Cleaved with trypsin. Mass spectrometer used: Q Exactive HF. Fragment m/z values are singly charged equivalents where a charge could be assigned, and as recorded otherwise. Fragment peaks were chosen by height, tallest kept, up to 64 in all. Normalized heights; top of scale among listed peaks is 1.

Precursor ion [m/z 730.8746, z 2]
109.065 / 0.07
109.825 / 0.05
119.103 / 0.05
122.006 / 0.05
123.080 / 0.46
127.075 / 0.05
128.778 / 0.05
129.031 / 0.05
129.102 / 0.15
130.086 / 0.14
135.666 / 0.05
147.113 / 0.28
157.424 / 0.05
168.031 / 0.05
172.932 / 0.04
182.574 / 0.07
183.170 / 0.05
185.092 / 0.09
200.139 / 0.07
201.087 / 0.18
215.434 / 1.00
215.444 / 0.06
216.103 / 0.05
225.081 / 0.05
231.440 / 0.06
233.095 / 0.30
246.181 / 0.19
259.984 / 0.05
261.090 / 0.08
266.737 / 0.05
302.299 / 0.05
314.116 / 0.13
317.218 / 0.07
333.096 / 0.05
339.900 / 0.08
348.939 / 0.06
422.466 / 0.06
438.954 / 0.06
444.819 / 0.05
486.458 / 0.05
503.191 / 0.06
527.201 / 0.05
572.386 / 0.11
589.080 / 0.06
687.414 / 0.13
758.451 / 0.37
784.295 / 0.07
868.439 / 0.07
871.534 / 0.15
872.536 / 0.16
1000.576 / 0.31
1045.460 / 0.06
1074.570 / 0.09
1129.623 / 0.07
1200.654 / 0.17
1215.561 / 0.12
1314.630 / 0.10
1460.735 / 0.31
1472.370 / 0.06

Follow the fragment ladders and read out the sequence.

From precursor m/z 730.8746 and charge 2+, the neutral mass comes to 1459.735 Da.

y series | from C-terminus | start H2O + H+ (19.018):
y1 147.113: +128.095 = K
y2 246.181: +99.068 = V
y3 317.218: +71.037 = A
y5 572.386: +255.168 = a mass that would fit R + V
y6 687.414: +115.028 = D
y7 758.451: +71.037 = A
y8 871.534: +113.083 = L/I
y9 1000.576: +129.042 = E
y10 1129.623: +129.047 = E
y11 1200.654: +71.031 = A
MH+ - last y ion: 260.09 = a mass that would fit E + M

The b-ion series, read from the N-terminus, with a start of 1.007 (one proton):
b2 261.090: +260.083 = a mass that would fit E + M
b? 1045.460: +784.370 = a gap of unknown composition
b? 1215.561: +170.101 = a mass that would fit A + V, or G + L/I
b? 1314.630: +99.069 = V
From the last b ion to the whole peptide (MH+, less water): 128.10 = K

From b 1045.460, y 572.386 and the neutral mass: 156.10 = R
From b 1045.460, y 317.218 and the neutral mass: 99.07 = V

Together the steps give <260.083>AEELADRVAVK, with each open stretch written as its mass. L stands for leucine or isoleucine, which have the same mass.

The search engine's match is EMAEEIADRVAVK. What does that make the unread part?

EM weighs 260.083, for the gap of 260.083.
Whole peptide: calculated 1459.734 Da, measured 1459.735.

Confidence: secure
Marked peaks: y1-H2O 129.102, y1-NH3 130.086, y1 147.113, a2 233.095, y2 246.181, b2 261.090, b3-H2O 314.116, y3 317.218, y5 572.386, y6 687.414, y7 758.451, y8 871.534, y8 M+1 872.536, y9 1000.576, b9 1045.460, y10 1129.623, y11 1200.654, b11 1215.561, b12 1314.630, precursor 1460.735